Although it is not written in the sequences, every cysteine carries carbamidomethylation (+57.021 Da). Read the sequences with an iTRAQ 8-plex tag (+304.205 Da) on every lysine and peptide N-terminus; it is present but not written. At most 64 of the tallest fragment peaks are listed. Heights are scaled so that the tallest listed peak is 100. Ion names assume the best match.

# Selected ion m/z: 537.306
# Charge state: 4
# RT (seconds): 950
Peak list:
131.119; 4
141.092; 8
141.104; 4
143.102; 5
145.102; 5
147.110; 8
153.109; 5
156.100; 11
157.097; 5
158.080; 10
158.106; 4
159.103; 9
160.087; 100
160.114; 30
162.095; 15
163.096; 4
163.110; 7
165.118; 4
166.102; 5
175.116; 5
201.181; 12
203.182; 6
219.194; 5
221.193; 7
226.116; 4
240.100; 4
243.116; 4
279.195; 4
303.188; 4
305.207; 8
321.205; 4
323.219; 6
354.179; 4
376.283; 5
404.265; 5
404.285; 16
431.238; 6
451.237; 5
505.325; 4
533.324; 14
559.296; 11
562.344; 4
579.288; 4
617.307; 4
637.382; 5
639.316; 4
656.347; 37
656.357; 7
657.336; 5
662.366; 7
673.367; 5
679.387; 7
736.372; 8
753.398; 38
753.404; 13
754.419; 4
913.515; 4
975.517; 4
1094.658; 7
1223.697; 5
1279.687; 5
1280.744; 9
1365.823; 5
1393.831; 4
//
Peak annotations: 175.116 [y1]; 354.179 [internal PQQ]; 376.283 [a1]; 404.285 [b1]; 431.238 [y3]; 505.325 [a2]; 533.324 [b2]; 559.296 [y4]; 579.288 [internal PPQQQ]; 639.316 [y5-17]; 656.347 [y5]; 662.366 [b3]; 736.372 [y6-17]; 753.398 [y6]; 913.515 [b11-18(2+)]; 1094.658 [b4]; 1223.697 [b5]; 1280.744 [b6]; 1365.823 [a7]; 1393.831 [b7]
Putative peptide: VEEKEGIPPQQQR, 99%
Mods: only the fixed ones | Molecular formula: C79[13C]14H156N26[15N]2O29 | Share of listed intensity explained: 34% | Bond coverage: 11 of 12 | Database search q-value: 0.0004 | Organism: Mus musculus | Neutral mass: 2145.195 Da | Order taken from the database: none

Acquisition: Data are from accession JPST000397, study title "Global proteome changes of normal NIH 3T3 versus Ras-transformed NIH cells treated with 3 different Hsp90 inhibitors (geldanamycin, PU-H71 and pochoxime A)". The material is from Mus musculus. Conditions of this sample: material: cultured fibroblast cells; time: 24 h treatment; medium: DMEM with 10% fetal bovine serum; mixed in run: normal NIH-3T3 and Ras-transformed NIH-3T3 cells treated with vehicle (DMSO), geldanamycin, PU-H71 or pochoxime A. Digestion protease: trypsin. MS used: TripleTOF 5600.